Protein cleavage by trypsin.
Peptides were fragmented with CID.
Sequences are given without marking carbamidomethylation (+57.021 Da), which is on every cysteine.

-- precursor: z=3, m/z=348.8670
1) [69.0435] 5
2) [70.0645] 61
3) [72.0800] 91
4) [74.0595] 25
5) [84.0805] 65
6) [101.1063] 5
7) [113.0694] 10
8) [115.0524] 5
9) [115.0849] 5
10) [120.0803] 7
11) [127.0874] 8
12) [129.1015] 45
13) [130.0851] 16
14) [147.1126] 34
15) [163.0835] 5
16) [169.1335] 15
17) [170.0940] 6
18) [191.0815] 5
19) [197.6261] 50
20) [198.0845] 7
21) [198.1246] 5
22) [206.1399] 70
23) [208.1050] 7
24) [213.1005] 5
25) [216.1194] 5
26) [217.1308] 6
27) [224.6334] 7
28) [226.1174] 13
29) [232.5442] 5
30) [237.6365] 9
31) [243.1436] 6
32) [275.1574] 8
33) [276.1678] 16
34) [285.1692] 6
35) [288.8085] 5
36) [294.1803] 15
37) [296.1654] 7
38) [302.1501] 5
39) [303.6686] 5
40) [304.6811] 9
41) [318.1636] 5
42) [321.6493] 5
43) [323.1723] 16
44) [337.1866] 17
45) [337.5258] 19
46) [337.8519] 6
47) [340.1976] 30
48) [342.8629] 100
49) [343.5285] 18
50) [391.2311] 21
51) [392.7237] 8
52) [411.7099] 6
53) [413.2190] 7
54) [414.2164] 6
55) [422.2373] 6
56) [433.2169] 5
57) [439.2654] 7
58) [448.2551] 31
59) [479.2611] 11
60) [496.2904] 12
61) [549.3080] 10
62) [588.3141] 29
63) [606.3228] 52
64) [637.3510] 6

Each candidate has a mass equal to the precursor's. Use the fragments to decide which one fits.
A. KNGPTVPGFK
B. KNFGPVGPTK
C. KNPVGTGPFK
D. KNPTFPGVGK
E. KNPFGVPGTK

Option C. Number of matched b and y ions: 6 for A, 3 for B, 14 for C, 5 for D and 4 for E.

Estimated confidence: 99%
Ion assignments: y1 = 147.1126, y1++ = 74.0595, y2 = 294.1803, y3 = 391.2311, y4 = 448.2551, y4++ = 224.6334, y5 = 549.3080, y5++ = 275.1574, y6 = 606.3228, y6++ = 303.6686, b2 = 243.1436, b3 = 340.1976, b4 = 439.2654, b5 = 496.2904, y1-H2O = 129.1015, y1-NH3 = 130.0851, y2-H2O = 276.1678, y4-NH3++ = 216.1194, y6-H2O = 588.3141, y8-H2O++ = 392.7237, b2-NH3 = 226.1174, b2-H2O++ = 113.0694, b3-NH3 = 323.1723, b4-NH3 = 422.2373, b5-NH3 = 479.2611, a1 = 101.1063, p-H2O+++ = 342.8629, GPF internal = 302.1501, imm P = 70.0645, imm V = 72.0800, imm K-NH3 = 84.0805, imm F = 120.0803